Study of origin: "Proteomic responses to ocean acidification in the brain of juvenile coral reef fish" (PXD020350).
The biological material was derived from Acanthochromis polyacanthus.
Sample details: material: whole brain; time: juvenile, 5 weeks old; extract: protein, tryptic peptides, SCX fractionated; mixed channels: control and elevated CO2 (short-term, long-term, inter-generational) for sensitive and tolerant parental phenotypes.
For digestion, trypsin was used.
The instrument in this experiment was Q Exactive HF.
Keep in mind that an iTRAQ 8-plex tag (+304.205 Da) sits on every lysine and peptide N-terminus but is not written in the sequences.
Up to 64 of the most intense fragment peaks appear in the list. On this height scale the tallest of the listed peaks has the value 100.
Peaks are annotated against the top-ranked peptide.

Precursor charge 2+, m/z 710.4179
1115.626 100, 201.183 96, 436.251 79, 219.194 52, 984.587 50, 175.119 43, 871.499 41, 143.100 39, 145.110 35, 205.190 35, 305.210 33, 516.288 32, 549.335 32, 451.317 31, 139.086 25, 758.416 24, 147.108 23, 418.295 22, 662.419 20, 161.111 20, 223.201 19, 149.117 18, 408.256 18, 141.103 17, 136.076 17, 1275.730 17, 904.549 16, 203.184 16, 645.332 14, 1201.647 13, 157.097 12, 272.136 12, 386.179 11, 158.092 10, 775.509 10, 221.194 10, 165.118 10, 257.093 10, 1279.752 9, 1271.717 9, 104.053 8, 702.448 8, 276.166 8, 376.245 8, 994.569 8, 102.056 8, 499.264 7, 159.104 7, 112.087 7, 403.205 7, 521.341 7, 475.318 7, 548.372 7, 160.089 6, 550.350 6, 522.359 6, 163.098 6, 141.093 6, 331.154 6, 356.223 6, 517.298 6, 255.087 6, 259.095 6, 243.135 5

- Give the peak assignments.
  175.119: y1 +R | 403.205: y3 +NN | 516.288: y4 +I | 645.332: y5 +E | 758.416: y6 +L | 871.499: y7 +L | 984.587: y8 +I | 436.251: b1 +M | 549.335: b2 +I | 662.419: b3 +L | 775.509: b4 +L | 904.549: b5 +E | 158.092: y1-NH3 | 272.136: y2-NH3 | 386.179: y3-NH3 | 499.264: y4-NH3 | 408.256: a1 | 521.341: a2 | 102.056: E immonium | 104.053: M immonium | 112.087: R-NH3 immonium

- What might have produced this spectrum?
  MILLEINNR
Probability correct: 99%
Competing matches: n/a

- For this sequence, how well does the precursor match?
  -0.7 ppm, based on a calculated m/z of 710.4184.

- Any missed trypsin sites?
  Missed sites: 0.

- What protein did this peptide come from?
  Arp2/3 complex 34 kDa subunit (A0A3Q1EFI1), residues 1 to 9.

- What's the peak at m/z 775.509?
  You are looking at b4 at m/z 775.509, which corresponds to the first 4 residues (MILL), charge 1+.